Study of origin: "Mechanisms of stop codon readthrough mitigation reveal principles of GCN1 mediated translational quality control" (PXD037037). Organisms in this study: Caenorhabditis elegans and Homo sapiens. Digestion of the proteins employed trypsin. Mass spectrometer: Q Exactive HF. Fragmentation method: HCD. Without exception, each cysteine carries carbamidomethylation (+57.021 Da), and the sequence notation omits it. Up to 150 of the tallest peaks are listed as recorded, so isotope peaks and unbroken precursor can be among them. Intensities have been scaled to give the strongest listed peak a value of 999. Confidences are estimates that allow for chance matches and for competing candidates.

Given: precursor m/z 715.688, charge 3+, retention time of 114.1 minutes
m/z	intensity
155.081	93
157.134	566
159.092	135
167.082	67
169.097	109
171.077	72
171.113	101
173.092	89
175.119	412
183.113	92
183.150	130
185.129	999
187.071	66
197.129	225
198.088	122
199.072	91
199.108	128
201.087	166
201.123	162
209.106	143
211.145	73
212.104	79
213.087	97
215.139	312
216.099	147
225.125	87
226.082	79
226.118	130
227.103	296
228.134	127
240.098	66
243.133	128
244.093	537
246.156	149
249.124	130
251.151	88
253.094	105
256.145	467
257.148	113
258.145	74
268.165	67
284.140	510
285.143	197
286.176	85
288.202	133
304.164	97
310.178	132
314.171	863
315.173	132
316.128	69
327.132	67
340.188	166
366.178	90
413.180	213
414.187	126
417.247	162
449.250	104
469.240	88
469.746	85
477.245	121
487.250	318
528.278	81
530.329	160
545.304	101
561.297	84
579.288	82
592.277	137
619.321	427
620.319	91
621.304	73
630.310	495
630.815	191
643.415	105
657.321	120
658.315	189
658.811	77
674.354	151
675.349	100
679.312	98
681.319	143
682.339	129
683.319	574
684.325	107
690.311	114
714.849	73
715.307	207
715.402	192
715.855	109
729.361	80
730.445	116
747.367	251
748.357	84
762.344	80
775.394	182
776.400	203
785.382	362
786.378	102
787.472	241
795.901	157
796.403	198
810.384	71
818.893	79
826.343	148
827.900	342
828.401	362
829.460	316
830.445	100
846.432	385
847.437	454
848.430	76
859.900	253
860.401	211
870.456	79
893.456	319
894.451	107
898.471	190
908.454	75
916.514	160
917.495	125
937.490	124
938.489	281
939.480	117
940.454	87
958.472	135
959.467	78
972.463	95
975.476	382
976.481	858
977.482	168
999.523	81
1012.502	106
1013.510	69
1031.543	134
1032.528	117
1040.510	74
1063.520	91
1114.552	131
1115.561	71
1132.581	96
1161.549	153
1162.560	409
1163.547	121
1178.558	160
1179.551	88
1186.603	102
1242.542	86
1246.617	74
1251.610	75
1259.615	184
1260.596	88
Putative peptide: LAEIPELHDSM[Oxidation]PLPYM[Oxidation]TR - 0.99
Elemental formula: C94H149N23O30S2 | Theoretical neutral mass: 2144.0282 Da | Share of listed intensity explained: 28% | Backbone bonds with an ion: 10 of 17 | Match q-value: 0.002 | Source protein: Acyl-coenzyme A oxidase acox-1.1 (acox-1.1, O62140) | Position in protein: 51-68 | Species: Caenorhabditis elegans | Order not fixed by the main ion series: L1-A2, P5-L7, D9-M11, P14-Y15, M16-T17
Peaks accounted for:
175.119,y1
212.104,y3^2
683.319,y5
796.403,y6
893.456,y7
1242.542,y10
690.311,y11^2
859.900,y14^2
185.129,b2
314.171,b3
619.321,y5-CH4SO
829.460,y7-CH4SO
1063.520,y9-CH4SO
1178.558,y10-CH4SO
827.900,y14-CH4SO^2
157.134,a2
286.176,a3
340.188,internal EIP
366.178,internal LHD
477.245,internal PELH
592.277,internal PELHD
315.173,b3 iso1
620.319,y5-CH4SO iso1
684.325,y5 iso1
828.401,y14-CH4SO^2 iso1
860.401,y14^2 iso1
1179.551,y10-CH4SO iso1
Further peaks fit a co-eluting peptide: ERLEEQLNTDEGSLLLER (3+), giving y2 304.164, y3 417.247, b4 528.278, y4 530.329, y5 643.415, b5 657.321, y6 730.445, b6 785.382, y7 787.472, y8 916.514, b8 1012.502, y9 1031.543, y10 1132.581